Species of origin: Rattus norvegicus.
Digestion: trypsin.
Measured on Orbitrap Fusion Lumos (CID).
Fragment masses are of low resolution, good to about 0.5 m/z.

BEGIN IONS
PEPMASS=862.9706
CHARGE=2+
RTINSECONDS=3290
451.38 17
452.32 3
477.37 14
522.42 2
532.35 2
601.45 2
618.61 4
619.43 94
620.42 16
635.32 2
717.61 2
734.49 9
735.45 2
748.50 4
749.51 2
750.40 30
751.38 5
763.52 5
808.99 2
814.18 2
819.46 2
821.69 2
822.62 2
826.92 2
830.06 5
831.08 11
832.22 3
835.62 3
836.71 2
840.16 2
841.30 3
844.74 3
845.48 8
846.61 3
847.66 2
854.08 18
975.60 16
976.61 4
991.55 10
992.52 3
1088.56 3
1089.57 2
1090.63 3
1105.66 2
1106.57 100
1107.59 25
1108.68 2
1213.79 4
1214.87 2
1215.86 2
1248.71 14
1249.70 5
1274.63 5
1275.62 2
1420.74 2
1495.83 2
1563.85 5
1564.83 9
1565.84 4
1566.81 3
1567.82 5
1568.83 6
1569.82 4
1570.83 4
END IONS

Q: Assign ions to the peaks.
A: 1106.57 (b8), 619.43 (y3), 750.40 (b5), 1107.59 (b8 13C), 854.08 (prec-H2O^2+), 451.38 (y1), 620.42 (y3 13C), 975.60 (y6), 1248.71 (y9), 477.37 (b2), 991.55 (b7), 734.49 (y4), 1274.63 (b10), 1249.70 (y9 13C), 751.38 (b5 13C), 976.61 (y6 13C), 992.52 (b7 13C), 1090.63 (y7), 1088.56 (b8-H2O), 452.32 (y1 13C), 601.45 (y3-H2O), 522.42 (y2), 635.32 (b4), 1275.62 (b10 13C), 735.45 (y4 13C)

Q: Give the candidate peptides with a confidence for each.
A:
* (+304.21)-GDGTDLQDPAK(+304.21), almost certain

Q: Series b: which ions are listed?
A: b2, b4, b5, b7, b8 and b10.

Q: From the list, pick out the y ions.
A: y1, y2, y3, y4, y6, y7 and y9.